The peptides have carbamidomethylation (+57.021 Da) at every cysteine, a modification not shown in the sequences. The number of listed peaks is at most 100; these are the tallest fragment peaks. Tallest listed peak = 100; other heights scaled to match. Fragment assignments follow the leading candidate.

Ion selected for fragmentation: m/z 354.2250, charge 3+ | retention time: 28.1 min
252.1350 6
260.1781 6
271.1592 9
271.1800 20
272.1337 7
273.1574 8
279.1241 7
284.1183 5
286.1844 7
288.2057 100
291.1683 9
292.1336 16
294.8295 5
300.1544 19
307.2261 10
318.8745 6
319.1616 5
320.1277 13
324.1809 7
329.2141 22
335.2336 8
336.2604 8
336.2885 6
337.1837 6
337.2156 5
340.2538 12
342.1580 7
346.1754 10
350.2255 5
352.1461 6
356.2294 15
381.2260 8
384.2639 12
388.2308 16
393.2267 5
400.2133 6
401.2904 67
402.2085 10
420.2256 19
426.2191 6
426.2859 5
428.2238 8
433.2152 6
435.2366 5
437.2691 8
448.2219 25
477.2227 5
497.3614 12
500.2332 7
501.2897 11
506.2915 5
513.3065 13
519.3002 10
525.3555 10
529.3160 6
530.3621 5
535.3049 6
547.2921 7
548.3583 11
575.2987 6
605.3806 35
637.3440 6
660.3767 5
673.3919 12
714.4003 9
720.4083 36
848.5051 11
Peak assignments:
288.2057 → y(2) +IR
401.2904 → y(3) +I
548.3583 → y(4) +F
605.3806 → y(5) +G
720.4083 → y(6) +D
848.5051 → y(7) +K
513.3065 → b(5)
660.3767 → b(6) +F
271.1800 → y(2)-NH3
384.2639 → y(3)-NH3
320.1277 → internal DGF
448.2219 → internal KDGF
Rank 1: LVKDGFIIR
Chance of being right: 99%
Chemical formula: C50H85N13O12
Theoretical neutral mass: 1059.6441 Da
Precursor mass error: +8.6 ppm
Cleavages seen: 6 of 8
From protein: Ribosomal protein L19 (LOC123424734, F2CSC5)
Location: 44-52
Species: Hordeum vulgare
Residues whose order the peaks leave open: L1-V2, I8-R9

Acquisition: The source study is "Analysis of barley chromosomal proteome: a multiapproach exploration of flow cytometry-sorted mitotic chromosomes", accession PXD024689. The sample is from Hordeum vulgare. Sample conditions: strain: Morex. Digestion: trypsin. Spectrometer: maXis.